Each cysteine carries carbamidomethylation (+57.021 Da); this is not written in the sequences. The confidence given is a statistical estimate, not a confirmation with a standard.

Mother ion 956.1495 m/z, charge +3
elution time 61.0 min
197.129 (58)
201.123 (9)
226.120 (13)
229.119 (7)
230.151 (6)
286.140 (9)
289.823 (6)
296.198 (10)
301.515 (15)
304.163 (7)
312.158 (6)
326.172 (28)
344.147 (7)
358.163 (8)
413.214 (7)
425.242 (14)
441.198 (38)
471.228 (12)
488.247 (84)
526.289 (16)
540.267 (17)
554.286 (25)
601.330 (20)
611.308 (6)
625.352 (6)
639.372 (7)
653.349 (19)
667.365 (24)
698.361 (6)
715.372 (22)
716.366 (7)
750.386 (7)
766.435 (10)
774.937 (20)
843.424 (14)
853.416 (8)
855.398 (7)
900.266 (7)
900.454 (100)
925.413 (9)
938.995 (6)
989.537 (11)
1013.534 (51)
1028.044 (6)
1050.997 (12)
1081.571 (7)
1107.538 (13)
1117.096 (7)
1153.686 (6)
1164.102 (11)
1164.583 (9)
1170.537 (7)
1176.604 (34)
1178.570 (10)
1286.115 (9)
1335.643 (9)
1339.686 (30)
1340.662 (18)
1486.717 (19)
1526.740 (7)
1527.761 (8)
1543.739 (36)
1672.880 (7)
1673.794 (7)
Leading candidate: VPVEDLLGEENKGFYYLGQNLPSER
Probability correct: 99%
Molecular formula: C129H196N32O42; Mass error: +2.9 ppm; Neutral mass: 2865.427 Da; Residues the ladder does not order: V1-P2, G8-K12, P22-S23, E24-R25
Assigned peaks:
m/z 197.129: b2
m/z 201.123: VE-CO internal
m/z 229.119: VE internal
m/z 296.198: b3
m/z 304.163: y2
m/z 326.172: PVE internal
m/z 344.147: VED internal
m/z 358.163: EDL internal
m/z 413.214: y7-H2O^2
m/z 425.242: b4
m/z 441.198: PVED internal
m/z 471.228: y4-NH3
m/z 488.247: y4
m/z 540.267: b5
m/z 554.286: PVEDL internal
m/z 601.330: y5
m/z 625.352: a6
m/z 653.349: b6
m/z 667.365: PVEDLL internal
m/z 715.372: y6
m/z 766.435: b7
m/z 843.424: y7
m/z 900.454: y8
m/z 1013.534: y9
m/z 1050.997: y18^2
m/z 1107.538: y19^2
m/z 1164.102: y20^2
m/z 1176.604: y10
m/z 1178.570: b11-NH3
m/z 1286.115: y22^2
m/z 1335.643: y23^2
m/z 1339.686: y11
m/z 1486.717: y12
m/z 1526.740: y13-NH3
m/z 1527.761: b14
m/z 1543.739: y13
m/z 1673.794: b15-NH3

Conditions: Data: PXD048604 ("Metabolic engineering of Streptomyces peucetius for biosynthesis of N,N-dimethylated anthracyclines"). The specimen is from Streptomyces peucetius subsp. caesius. enzyme=trypsin. Measured on Q Exactive HF (HCD).